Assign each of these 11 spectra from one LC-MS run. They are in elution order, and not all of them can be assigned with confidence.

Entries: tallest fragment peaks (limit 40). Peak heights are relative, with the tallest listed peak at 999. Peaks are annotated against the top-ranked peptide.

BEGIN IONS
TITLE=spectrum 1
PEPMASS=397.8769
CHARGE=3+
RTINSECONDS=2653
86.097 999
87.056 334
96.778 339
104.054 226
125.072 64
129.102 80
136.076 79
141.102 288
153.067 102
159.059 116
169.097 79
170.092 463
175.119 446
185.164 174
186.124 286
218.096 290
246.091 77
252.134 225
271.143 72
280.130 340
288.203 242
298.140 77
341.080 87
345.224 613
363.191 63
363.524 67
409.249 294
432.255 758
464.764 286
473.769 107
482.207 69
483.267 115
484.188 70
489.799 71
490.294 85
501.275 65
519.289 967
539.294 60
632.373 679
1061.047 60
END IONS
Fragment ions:
86.097 → immonium L/I
87.056 → a1
104.054 → immonium M
175.119 → y1
218.096 → a2
246.091 → b2
288.203 → y2
345.224 → y3
409.249 → y7++
432.255 → y4
464.764 → y8-H2O++
473.769 → y8++
501.275 → y5-H2O
519.289 → y5
539.294 → y9++
632.373 → y6
Suggested sequence: NMEK(cam)LSSGLR [0.75]; alternatively other [0.25]

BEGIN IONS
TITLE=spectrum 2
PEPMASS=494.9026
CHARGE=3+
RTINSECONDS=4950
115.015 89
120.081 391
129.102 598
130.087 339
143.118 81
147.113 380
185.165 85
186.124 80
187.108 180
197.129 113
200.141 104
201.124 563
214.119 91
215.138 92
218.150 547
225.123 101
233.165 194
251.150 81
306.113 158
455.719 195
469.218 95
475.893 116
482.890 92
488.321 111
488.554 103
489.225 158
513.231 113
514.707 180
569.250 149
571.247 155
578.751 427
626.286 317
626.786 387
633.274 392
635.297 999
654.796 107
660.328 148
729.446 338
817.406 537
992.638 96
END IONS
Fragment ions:
129.102 → y1-H2O
130.087 → y1-NH3
147.113 → y1
186.124 → a3
200.141 → y2-H2O
201.124 → y2-NH3
214.119 → b3
218.150 → y2
475.893 → y13+++
489.225 → precursor-NH3+++
513.231 → y9++
578.751 → y10++
626.286 → y11-H2O++
626.786 → y11-NH3++
635.297 → y11++
660.328 → y6
Suggested sequence: GGVIMDVINAEQAK, carrying a calcium ion in place of two protons (+37.947 Da) at an undetermined site [0.40]; alternatively other [0.60]

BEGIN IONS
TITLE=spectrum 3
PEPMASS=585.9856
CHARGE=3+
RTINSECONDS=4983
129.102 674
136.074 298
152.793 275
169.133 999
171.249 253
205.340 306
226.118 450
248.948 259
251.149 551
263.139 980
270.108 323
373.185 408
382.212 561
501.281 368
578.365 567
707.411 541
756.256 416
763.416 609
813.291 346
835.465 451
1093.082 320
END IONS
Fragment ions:
226.118 → internal PQ
251.149 → b2
263.139 → y2
373.185 → internal PQF
382.212 → y6++
501.281 → internal PQFK
578.365 → b5
707.411 → b6
763.416 → y6
835.465 → b7
Suggested sequence: IHITLEQASPQFKPF [0.90]

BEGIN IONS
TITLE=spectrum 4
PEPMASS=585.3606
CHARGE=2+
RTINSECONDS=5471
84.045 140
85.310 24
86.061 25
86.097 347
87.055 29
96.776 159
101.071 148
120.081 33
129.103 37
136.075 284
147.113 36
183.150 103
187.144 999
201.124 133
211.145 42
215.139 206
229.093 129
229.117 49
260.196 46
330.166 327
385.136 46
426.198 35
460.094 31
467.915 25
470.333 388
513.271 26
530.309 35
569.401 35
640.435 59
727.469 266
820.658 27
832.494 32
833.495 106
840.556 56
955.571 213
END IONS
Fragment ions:
86.097 → immonium L/I
129.103 → y1-H2O
147.113 → y1
183.150 → internal PI-CO
187.144 → a2
201.124 → internal IS
211.145 → internal PI
215.139 → b2
229.117 → internal LD
260.196 → y2
330.166 → b3
470.333 → y4
569.401 → y5
640.435 → y6
727.469 → y7
840.556 → y8
955.571 → y9
Suggested sequence: TLDISAVPILK [0.99]

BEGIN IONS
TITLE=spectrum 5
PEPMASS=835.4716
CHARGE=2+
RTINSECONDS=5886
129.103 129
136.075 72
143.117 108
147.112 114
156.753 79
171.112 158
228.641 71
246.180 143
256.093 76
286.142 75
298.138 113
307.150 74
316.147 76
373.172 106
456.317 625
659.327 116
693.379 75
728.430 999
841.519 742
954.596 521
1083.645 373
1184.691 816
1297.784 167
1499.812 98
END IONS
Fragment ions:
129.103 → y1-H2O
143.117 → a2
147.112 → y1
171.112 → b2
246.180 → y2
286.142 → b3
373.172 → b4
456.317 → y4
728.430 → y7
841.519 → y8
954.596 → y9
1083.645 → y10
1184.691 → y11
1297.784 → y12
1499.812 → y14
Suggested sequence: VAN(deam)SITELIGNTPIVK [0.99]

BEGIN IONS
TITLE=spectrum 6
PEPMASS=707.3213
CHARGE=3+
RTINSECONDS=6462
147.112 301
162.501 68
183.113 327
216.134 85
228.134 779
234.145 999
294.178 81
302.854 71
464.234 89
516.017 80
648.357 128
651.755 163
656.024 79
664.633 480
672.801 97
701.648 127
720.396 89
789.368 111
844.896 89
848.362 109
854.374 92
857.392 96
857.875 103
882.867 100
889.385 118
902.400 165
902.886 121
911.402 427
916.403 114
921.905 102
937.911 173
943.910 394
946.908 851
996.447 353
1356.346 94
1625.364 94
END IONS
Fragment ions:
147.112 → y1
216.134 → y2-H2O
228.134 → b3
234.145 → y2
464.234 → y4
648.357 → y6
664.633 → y18+++
701.648 → precursor-NH3+++
789.368 → y14++
902.886 → y16-NH3++
911.402 → y16++
937.911 → y17-H2O++
946.908 → y17++
996.447 → y18++
Suggested sequence: GAVADEFGWTTEVAALTESK and a calcium ion in place of two protons (+37.947 Da), position not fixed by the fragments [0.40]; alternatively other [0.60]

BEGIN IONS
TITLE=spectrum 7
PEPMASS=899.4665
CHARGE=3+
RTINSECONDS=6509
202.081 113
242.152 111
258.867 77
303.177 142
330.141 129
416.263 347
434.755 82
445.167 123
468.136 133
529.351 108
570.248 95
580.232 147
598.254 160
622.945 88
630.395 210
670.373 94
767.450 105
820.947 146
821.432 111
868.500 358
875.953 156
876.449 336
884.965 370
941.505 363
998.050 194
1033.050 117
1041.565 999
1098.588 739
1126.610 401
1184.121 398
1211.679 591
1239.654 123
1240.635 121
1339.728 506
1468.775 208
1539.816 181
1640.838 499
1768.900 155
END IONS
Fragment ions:
202.081 → b2
242.152 → internal IQ
303.177 → y2
330.141 → b3
416.263 → y3
434.755 → y7++
445.167 → b4
529.351 → y4
598.254 → b6-NH3
630.395 → y5
670.373 → y12++
767.450 → y6
820.947 → y15++
868.500 → y7
875.953 → y16-H2O++
876.449 → y16-NH3++
884.965 → y16++
941.505 → y17++
998.050 → y18++
1033.050 → y19-NH3++
1041.565 → y19++
1098.588 → y9
1126.610 → y21++
1184.121 → y22++
1211.679 → y10
1239.654 → y23-NH3++
1339.728 → y12
1468.775 → y13
1539.816 → y14
1640.838 → y15
1768.900 → y16
Suggested sequence: NSQDGISLIQTAEGALTETHTILQR [0.75]; alternatively other [0.25]

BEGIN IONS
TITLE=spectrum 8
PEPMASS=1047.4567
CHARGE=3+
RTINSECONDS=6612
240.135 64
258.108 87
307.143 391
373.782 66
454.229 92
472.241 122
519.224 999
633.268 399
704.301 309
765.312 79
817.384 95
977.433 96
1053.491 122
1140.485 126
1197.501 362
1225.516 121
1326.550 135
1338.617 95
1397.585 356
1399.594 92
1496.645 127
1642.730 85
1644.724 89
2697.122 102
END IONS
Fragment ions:
258.108 → internal AEG
307.143 → y2
519.224 → y4
633.268 → y5
704.301 → y6
765.312 → b13++
817.384 → y7
977.433 → y8
1053.491 → b9
1140.485 → b10
1197.501 → y10
1326.550 → y11
1397.585 → y12
1496.645 → y13
1642.730 → b14
Suggested sequence: AMKEYGELMSMEEIVAEGYC(cam)IANPDC(cam)K with an M+2 precursor [0.99]

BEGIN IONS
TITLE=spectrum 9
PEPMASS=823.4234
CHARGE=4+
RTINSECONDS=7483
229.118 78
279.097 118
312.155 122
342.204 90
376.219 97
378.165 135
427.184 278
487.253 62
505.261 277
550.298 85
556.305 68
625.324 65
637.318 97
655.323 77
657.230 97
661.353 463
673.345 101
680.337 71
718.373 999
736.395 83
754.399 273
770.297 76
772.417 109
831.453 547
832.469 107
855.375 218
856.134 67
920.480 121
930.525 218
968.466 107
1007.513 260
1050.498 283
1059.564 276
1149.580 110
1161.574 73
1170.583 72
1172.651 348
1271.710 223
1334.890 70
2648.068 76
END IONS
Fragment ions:
229.118 → b2
279.097 → internal YD
312.155 → internal PDV
342.204 → b3
376.219 → y3
378.165 → internal VYD
427.184 → internal DPDV
487.253 → y4-H2O
505.261 → y4
655.323 → b6-H2O
661.353 → y6
673.345 → b6
718.373 → y7
754.399 → b7-H2O
772.417 → b7
831.453 → y8
930.525 → y9
1050.498 → b9
1059.564 → y10
1149.580 → b10
1172.651 → y11
1271.710 → y12
Suggested sequence: EVLTTEVYDVIDDPDVDVVIEVIGGVEQTK with an M+2 precursor [0.99]

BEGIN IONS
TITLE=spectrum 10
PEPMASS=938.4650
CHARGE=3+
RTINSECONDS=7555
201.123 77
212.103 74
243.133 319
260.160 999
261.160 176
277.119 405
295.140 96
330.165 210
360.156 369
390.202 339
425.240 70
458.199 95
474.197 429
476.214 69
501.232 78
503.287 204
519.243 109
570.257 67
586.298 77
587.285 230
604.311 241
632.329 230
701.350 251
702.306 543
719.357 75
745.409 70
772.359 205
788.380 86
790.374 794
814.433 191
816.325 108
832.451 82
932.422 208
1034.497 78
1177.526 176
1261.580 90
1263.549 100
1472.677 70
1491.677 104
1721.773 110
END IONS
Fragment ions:
243.133 → y2-NH3
260.160 → y2
330.165 → internal SIE
360.156 → internal PFD
390.202 → internal EIF
474.197 → internal PFDN
476.214 → internal PNTY
503.287 → internal IEIF
519.243 → internal EIFE
587.285 → internal PFDNI
632.329 → y5-NH3
702.306 → internal PFDNID
745.409 → y6-NH3
772.359 → b7-H2O
790.374 → b7
1034.497 → b9
1263.549 → b11
1491.677 → b13
1721.773 → b15
Suggested sequence: GEKPNTYPFDNIDMVSIEIFELLQ with an M+1 precursor [0.90]

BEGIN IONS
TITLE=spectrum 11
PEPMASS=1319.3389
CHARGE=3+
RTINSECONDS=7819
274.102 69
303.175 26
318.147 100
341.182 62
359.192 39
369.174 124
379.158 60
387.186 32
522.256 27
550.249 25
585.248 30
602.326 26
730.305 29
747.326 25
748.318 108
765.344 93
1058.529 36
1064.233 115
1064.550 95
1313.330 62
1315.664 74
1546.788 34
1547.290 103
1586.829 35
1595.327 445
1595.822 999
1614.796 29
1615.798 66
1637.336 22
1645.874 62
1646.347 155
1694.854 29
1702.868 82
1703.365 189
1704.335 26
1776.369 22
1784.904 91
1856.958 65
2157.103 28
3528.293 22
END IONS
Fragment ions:
274.102 → b3
303.175 → y2
359.192 → a4
369.174 → b4-H2O
379.158 → internal YNT
387.186 → b4
522.256 → a5
550.249 → b5
602.326 → y5
747.326 → b7-H2O
748.318 → b7-NH3
765.344 → b7
1058.529 → y10
1315.664 → y12
1546.788 → y27++
1547.290 → y27++ isotope
1586.829 → y28-NH3++
1595.327 → y28++
1595.822 → y28++ isotope
1614.796 → y14
1615.798 → y14 isotope
1637.336 → y29-NH3++
1645.874 → y29++
1702.868 → y30++
1703.365 → b31-H2O++
1856.958 → y16
Suggested sequence: ADSLYNTPPTFAIYMLSLVLEWLKENGGVEAVEQR with an M+2 precursor [0.50]; alternatively ADSLYNTPPTFAIYMLSLVLEWLKEN(deam)GGVEAVEQR with an M+1 precursor [0.35]

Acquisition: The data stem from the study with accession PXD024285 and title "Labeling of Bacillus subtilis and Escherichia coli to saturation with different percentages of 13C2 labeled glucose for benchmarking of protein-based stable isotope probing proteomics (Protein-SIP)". Organisms in this study: Escherichia coli and Bacillus subtilis subsp. subtilis 6051-HGW. Recorded for this sample: strain: ATCC 6051; material: cells; medium: Bacillus minimal medium with glucose; treatment: glucose-2-13C labeling; dose: 0% 13C2 glucose (natural abundance). Proteins were subjected to digestion with trypsin. Recorded with HCD fragmentation (instrument: Q Exactive Plus).